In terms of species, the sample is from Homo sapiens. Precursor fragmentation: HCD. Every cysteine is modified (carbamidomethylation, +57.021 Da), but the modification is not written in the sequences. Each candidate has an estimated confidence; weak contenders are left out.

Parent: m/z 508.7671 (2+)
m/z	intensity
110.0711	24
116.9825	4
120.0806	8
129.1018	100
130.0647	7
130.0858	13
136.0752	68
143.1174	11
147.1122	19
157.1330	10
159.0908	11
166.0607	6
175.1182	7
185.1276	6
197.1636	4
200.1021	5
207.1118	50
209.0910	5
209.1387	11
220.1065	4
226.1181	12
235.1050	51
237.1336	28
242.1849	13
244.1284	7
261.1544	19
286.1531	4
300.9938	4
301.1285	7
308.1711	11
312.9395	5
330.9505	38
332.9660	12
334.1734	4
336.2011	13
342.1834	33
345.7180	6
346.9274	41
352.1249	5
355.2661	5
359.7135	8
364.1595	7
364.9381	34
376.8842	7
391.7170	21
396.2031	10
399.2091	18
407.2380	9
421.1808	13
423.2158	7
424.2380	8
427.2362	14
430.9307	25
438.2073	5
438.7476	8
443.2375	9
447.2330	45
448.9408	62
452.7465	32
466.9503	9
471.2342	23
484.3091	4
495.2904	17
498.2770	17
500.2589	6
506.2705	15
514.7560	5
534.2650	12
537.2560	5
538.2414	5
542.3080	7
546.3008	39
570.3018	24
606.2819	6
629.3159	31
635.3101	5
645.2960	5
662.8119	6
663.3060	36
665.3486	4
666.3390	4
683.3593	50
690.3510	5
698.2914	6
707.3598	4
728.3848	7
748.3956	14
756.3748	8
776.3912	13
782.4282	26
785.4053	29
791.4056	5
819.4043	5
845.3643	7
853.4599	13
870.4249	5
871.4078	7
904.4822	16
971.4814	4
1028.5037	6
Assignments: 147.1122 -> y1; 261.1544 -> y2; 447.2330 -> y3; 546.3008 -> y4; 683.3593 -> y5; 342.1834 -> y5++; 782.4282 -> y6; 391.7170 -> y6++; 853.4599 -> y7; 427.2362 -> y7++; 235.1050 -> b2; 334.1734 -> b3; 471.2342 -> b4; 570.3018 -> b5; 756.3748 -> b6; 870.4249 -> b7; 129.1018 -> y1-H2O; 130.0858 -> y1-NH3; 244.1284 -> y2-NH3; 666.3390 -> y5-NH3; 207.1118 -> a2; 443.2375 -> a4; 542.3080 -> a5; 728.3848 -> a6; 500.2589 -> precursor-NH3++; 308.1711 -> int AVH; 336.2011 -> int VHV; 407.2380 -> int AVHV; 537.2560 -> int HVWN; 110.0711 -> H immonium; 136.0752 -> Y immonium; 159.0908 -> W immonium
Proposed sequence: YAVHVWNK (confidence 99%)
Modifications: none
Elemental formula: C49H69N13O11
Calculated mass: 1015.5240 Da
Mass error: -4.2 ppm
Bonds covered: 7 of 7
Taxon: Homo sapiens
Neutral mass: 1015.520 Da
Order not fixed by the main ion series: none